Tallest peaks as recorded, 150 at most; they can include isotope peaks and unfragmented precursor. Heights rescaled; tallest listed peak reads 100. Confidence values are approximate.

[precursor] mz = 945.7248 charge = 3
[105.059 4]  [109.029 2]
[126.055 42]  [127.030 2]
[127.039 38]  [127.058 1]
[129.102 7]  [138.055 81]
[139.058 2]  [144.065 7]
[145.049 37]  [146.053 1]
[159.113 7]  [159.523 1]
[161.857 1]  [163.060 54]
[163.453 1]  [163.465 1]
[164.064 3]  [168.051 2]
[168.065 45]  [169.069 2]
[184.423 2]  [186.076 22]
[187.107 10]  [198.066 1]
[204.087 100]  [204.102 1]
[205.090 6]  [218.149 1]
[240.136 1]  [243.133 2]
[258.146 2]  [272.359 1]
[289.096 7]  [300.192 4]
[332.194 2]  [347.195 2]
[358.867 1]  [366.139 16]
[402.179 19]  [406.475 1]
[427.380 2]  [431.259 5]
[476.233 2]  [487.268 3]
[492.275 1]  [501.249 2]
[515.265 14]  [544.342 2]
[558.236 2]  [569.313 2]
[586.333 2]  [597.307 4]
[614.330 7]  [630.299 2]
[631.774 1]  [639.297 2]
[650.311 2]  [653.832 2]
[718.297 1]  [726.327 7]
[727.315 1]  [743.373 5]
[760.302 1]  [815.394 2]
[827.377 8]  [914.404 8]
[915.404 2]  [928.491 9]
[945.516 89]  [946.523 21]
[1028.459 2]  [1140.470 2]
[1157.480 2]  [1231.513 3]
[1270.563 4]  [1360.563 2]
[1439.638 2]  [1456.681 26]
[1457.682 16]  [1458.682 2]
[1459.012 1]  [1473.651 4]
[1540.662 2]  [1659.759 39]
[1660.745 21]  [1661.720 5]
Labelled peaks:
218.149  y2
347.195  y3
476.233  y4
639.297  y5
726.327  y6
827.377  y7
914.404  y8
1028.459  y9
1157.480  y10
1270.563  y11
187.107  b2
300.192  b3
630.299  b6
129.102  y1-H2O
1140.470  y10-NH3
159.113  a2
138.055  HexNAc fragment oxonium
144.065  HexNAc fragment oxonium
168.065  HexNAc-2H2O oxonium
186.076  HexNAc-H2O oxonium
204.087  HexNAc oxonium
366.139  HexHexNAc oxonium
1456.681  Y0
1659.759  Y1
243.133  internal LE
139.058  HexNAc fragment oxonium 13C
169.069  HexNAc-2H2O oxonium 13C
205.090  HexNAc oxonium 13C
915.404  y8 13C
1457.682  Y0 13C
1458.682  Y0 13C2
What it could be:
1. SVLEN[+1378.4757]STSYEEAK, 0.90
Mods: an N-glycan of composition HexNAc2Hex6 on N5 | Calculated mass: 2834.1486 Da | Precursor mass error: +1.4 ppm | Matched intensity: 49% | Bond coverage: 10 of 12 | Observed mass: 2834.153 Da | Residues whose order the peaks leave open: S1-V2, A12-K13

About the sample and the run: organism=Sus scrofa domesticus. The sample: strain: primary endometrial cells; material: extracellular vesicles from cell culture medium; medium: DMEM without fetal bovine serum. Cleaved with trypsin. Acquisition was done on Q Exactive.